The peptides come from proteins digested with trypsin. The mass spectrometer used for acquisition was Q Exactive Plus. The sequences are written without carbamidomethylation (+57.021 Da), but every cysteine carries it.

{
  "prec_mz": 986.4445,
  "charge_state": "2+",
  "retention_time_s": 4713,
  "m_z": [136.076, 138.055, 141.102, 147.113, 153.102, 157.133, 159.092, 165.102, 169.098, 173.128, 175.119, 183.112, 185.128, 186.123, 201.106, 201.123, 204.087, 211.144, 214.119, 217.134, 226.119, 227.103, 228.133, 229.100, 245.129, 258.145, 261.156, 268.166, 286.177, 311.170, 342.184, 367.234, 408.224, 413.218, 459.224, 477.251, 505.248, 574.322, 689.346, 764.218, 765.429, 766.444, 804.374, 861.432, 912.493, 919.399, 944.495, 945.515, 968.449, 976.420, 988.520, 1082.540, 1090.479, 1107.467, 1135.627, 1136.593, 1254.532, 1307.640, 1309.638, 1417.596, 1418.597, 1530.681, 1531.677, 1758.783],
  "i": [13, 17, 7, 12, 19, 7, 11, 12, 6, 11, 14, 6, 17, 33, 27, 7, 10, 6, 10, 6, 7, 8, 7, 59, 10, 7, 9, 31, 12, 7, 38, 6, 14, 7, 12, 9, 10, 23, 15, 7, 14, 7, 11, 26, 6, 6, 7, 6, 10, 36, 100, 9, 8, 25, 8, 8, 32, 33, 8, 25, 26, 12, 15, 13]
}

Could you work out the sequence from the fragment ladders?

The neutral mass calculated from the precursor m/z 986.4445 and charge 2+ is 1970.874 Da.

Beginning at water plus a proton (19.018), read the y ions from the C-terminus:
y1 147.113: +128.095 = K
y? 574.322: +427.209 = an open gap
y? 689.346: +115.024 = D
y? 804.374: +115.028 = D
y? 919.399: +115.025 = D
y? 976.420: +57.021 = G
y? 1107.467: +131.047 = M
y? 1254.532: +147.065 = F
y? 1417.596: +163.064 = Y
y? 1530.681: +113.085 = L/I
y? 1758.783: +228.102 = a gap that may be D + L/I, or E + V, or M + P, or N + N (this step gives no order)
From the final y ion to the full peptide (MH+): 213.10 = a gap that may be N + V (this step gives no order)

b ladder, read from the N-terminal end, beginning with a proton (1.007):
b2 214.119: +213.112 = a gap that may be G + R, or N + V (this step gives no order)
b3 311.170: +97.051 = P

Given the precursor mass, the b ion at 311.170 and the y ion at 1530.681 break bonds that are 131.04 apart: M

These singly charged ions give only part of the sequence: <gap 213.112>PMLYFMGDDD<gap 427.209>K. Mass does not tell L from I, so L stands for either.

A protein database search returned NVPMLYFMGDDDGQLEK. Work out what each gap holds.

The gap of 213.112 is NV, calculated 213.111.
The gap of 427.209 is GQLE, calculated 427.207.
Peptide mass: 1970.875 Da (calculated).

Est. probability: 0.99
Ion assignments: Imm-Y at 136.08, y1 at 147.11, a2 at 186.12, b2 at 214.12, y2-H2O at 258.15, b3 at 311.17, int. PML at 342.18, int. PMLY at 505.25, y5 at 574.32, y6 at 689.35, y7 at 804.37, y8 at 919.40, y9 at 976.42, y10 at 1107.47, y11 at 1254.53, y12 at 1417.60, y12 iso1 at 1418.60, y13 at 1530.68, y13 iso1 at 1531.68, y15 at 1758.78